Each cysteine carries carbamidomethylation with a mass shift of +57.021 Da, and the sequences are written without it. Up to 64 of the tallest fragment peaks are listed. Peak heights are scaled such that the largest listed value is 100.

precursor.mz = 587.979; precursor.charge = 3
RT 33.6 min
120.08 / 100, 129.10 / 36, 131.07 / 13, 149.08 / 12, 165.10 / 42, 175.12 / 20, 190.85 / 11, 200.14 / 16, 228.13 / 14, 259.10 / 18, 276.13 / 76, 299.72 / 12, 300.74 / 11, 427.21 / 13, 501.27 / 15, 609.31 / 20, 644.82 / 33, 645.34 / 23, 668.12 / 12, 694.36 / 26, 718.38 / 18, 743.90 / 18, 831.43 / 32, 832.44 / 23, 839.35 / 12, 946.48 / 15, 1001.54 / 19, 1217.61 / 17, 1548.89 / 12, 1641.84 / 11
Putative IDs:
- FQVVASEGINNTKQAR: 0.90
Modified residues: none
Elemental formula: C75H124N24O25
Monoisotopic mass: 1760.9169 Da
Intensity explained: 60%
Bond coverage: 7 of 15
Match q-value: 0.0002
Measured neutral mass: 1760.915 Da
Labelled peaks: immonium F at 120.08, y1 at 175.12, int QV-CO at 200.14, int QV at 228.13, b2-NH3 at 259.10, b2 at 276.13, y9^2+ at 501.27, y11^2+ at 609.31, y12^2+ at 644.82, y13^2+ at 694.36, y14^2+ at 743.90, y7 at 831.43, y9 at 1001.54, y11 at 1217.61

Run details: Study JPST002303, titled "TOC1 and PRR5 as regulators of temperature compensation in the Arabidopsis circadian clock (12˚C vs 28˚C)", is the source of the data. The sample was taken from Arabidopsis thaliana. Peptides were generated by digestion with trypsin. The measurements used Orbitrap Exploris 480 as the mass spectrometer and HCD for fragmentation.